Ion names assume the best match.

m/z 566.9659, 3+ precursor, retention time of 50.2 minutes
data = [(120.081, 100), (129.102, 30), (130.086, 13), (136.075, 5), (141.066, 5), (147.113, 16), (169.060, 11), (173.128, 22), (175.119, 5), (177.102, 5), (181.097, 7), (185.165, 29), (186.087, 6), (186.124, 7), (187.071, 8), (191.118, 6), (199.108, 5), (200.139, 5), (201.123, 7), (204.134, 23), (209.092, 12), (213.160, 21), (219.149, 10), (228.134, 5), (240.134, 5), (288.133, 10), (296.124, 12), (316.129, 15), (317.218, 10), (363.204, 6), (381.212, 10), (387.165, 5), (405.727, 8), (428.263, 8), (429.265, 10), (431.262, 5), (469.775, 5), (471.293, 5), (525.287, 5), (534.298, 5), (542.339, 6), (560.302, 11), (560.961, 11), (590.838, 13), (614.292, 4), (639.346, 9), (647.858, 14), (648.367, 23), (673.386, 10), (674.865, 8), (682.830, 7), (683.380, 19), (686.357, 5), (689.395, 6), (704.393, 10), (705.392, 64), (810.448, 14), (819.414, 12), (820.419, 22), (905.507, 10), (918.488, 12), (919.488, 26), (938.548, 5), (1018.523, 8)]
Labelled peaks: 120.081 imm F, 129.102 y1-H2O, 130.086 y1-NH3, 147.113 y1, 169.060 b2-H2O, 186.087 int. AN, 186.124 y2-H2O, 187.071 b2, 200.139 int. NL-CO, 204.134 y2, 228.134 int. NL, 316.129 b3-H2O, 317.218 y3, 387.165 b4-H2O, 405.727 y7²⁺, 431.262 y4, 469.775 y8²⁺, 525.287 y9-H2O²⁺, 534.298 y9²⁺, 560.302 y5, 560.961 precursor-H2O³⁺, 590.838 y10²⁺, 614.292 b6-H2O, 639.346 y11-NH3²⁺, 647.858 y11²⁺, 673.386 y6, 674.865 y12-NH3²⁺, 682.830 b12-H2O²⁺, 683.380 y12²⁺, 810.448 y7, 938.548 y8
Peptide candidates:
  EGFANLEKHIENIGK (prob. 99%)
PTMs: none; Molecular formula: C75H119N21O24; Monoisotopic mass: 1697.8737 Da; Intensity explained: 50%; Cleavages seen: 13 of 14

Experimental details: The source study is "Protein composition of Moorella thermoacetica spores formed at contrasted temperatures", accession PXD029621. Sampled organism(s): Moorella thermoacetica ATCC 39073. Recorded for this sample: strain: ATCC 39073; material: spores; treatment: sporulation at 55 °C; medium: meat liver agar; extract: total spore protein extract. Proteolysis: trypsin. Note that the data were acquired on Exactive Plus with HCD fragmentation.